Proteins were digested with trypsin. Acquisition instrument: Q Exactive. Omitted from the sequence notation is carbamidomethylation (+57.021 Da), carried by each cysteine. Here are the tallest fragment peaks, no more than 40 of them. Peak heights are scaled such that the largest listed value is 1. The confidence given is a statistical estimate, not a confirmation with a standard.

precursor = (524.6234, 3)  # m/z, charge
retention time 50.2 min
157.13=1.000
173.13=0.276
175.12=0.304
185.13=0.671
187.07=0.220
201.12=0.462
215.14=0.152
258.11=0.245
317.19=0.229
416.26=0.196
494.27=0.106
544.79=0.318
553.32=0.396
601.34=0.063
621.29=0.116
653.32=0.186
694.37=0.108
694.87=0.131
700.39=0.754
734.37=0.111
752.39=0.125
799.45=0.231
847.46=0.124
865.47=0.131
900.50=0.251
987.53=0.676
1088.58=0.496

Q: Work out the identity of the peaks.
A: {"175.12": "y1+", "317.19": "y3+", "416.26": "y4+", "553.32": "y5+", "700.39": "y6+", "799.45": "y7+", "900.50": "y8+", "987.53": "y9+", "494.27": "y9++", "1088.58": "y10+", "544.79": "y10++", "601.34": "y11++", "694.37": "y13++", "185.13": "b2+", "157.13": "a2+", "173.13": "int TV-CO", "187.07": "int GE", "201.12": "int TV", "215.14": "int LT", "258.11": "int AGE", "694.87": "y13++ 13C"}

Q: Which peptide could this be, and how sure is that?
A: IAGELTSTVFHVAAR (prob. 99%)